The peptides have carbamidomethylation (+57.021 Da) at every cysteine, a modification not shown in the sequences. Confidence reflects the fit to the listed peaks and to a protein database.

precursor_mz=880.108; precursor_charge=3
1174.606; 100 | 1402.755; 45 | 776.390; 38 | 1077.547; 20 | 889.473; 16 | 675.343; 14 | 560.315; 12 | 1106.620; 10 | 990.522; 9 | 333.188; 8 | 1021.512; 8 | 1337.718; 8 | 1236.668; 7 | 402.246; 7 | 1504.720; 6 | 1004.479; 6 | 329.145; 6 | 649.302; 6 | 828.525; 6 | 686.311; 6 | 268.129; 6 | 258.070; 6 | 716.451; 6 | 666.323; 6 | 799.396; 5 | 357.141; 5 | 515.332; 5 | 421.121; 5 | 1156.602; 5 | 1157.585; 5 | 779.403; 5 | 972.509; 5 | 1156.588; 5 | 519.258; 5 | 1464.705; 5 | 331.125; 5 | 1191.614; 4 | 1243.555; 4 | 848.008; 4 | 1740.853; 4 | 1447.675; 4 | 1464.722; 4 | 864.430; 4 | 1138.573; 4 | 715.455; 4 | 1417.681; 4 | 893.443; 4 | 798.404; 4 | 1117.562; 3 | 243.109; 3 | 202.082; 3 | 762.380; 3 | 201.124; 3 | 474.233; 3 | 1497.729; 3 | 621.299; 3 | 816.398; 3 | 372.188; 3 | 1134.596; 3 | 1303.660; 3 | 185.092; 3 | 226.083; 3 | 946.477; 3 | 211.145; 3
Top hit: LSGNFFLNQLSNEPSTLTDNISAR (prob. 0.99)
Mods: none; Molecular formula: C114H180N32O40; Explained intensity: 63%; Cleavages seen: 17 of 23; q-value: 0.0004
Ion assignments: 185.092 (internal PS), 201.124 (b2), 202.082 (internal SN), 243.109 (internal NQ), 331.125 (internal SNE), 333.188 (y3), 372.188 (b4), 519.258 (b5), 560.315 (y5), 649.302 (b6-NH3), 666.323 (b6), 675.343 (y6), 762.380 (b7-NH3), 776.390 (y7), 779.403 (b7), 864.430 (y16-H2O²⁺), 889.473 (y8), 972.509 (y9-H2O), 990.522 (y9), 1004.479 (b9-NH3), 1021.512 (b9), 1077.547 (y10), 1117.562 (b10-NH3), 1134.596 (b10), 1156.602 (y11-H2O), 1157.585 (y11-NH3), 1174.606 (y11), 1303.660 (y12), 1417.681 (y13), 1447.675 (b13-NH3), 1464.705 (b13), 1504.720 (y14)

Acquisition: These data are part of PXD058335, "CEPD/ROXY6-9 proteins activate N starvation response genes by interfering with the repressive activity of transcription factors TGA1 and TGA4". Biological source: Arabidopsis thaliana. Experimental condition: strain: Col-0; material: root; treatment: biotin 150 µM, 1 h; extract: streptavidin pull-down of biotinylated proteins. Digestion: trypsin. Mass spectrometer: Q Exactive HF. The peak lists were processed by MaxQuant, which moves fragments of known charge to their 1+ m/z.